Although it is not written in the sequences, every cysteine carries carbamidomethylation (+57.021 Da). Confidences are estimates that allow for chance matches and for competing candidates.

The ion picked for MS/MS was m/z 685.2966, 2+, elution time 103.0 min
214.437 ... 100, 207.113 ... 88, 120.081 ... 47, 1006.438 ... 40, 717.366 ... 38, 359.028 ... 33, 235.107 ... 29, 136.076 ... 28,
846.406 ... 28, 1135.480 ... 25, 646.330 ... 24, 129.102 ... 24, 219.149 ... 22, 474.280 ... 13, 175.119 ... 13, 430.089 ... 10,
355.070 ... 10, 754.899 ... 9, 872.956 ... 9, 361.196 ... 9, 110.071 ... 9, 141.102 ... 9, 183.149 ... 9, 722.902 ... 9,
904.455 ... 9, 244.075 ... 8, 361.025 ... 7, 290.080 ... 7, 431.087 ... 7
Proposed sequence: SFECEAGDIWR
Probability correct: 99%
PTMs: only the fixed ones | Monoisotopic mass: 1368.5769 Da | Precursor mass error: +1.3 ppm | Share of listed intensity explained: 54% | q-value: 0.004 | Observed mass: 1368.579 Da | Residues whose order the peaks leave open: S1-F2, G7-D8
Interpreted peaks:
mz,ion
175.119,y1
361.196,y2
474.280,y3
646.330,y5
717.366,y6
846.406,y7
1006.438,y8
1135.480,y9
235.107,b2
207.113,a2
290.080,int EC
120.081,imm(F)

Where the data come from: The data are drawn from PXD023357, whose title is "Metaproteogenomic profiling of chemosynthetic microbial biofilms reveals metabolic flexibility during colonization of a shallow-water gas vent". Recorded for this sample: organism: microbial mat metagenome (Epsilon- and Gammaproteobacteria); material: filamentous microbial biofilm; setting: shallow-water marine gas vent, about 3 m depth; extract: total protein, Laemmli buffer and urea, in-gel trypsin digest; method: label-free nanoLC-MS/MS, C18, Q Exactive HF, data-dependent acquisition. The proteins were cleaved with trypsin.